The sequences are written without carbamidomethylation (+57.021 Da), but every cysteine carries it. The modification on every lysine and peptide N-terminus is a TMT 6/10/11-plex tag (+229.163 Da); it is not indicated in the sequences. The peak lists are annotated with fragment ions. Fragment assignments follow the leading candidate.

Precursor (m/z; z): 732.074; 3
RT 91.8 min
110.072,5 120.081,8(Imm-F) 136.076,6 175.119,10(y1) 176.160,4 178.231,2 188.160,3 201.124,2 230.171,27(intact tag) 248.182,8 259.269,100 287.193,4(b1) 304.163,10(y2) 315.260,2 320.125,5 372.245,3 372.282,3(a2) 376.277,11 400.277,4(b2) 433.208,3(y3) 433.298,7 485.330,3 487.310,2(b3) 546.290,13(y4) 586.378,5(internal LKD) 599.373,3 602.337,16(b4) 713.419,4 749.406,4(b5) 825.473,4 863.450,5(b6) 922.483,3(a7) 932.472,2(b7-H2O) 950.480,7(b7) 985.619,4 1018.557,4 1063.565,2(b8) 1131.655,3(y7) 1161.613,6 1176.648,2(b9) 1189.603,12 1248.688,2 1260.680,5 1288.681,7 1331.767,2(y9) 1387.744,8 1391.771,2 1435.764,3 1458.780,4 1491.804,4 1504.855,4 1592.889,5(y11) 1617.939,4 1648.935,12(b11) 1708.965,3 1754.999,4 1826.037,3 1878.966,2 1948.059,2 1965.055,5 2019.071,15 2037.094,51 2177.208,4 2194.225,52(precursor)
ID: GISDFNSILKDIEER
P(correct): 99%
Chemical formula: C91[13C]8H162N22[15N]2O31 | Monoisotopic mass: 2193.2047 Da | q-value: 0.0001 | Protein match: Enoyl-[acyl-carrier-protein] reductase [NADH] FabI (fabI, P54616) | Residues whose order the peaks leave open: K10-D11

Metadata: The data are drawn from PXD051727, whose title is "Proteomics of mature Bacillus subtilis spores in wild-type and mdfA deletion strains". Species: Bacillus subtilis PY79. Conditions of this sample: strain: PY79; material: mature spores; extract: high pH reversed-phase peptide fraction; fraction: 4. The proteins were cleaved with trypsin. Measurements were performed with Orbitrap Fusion as the instrument.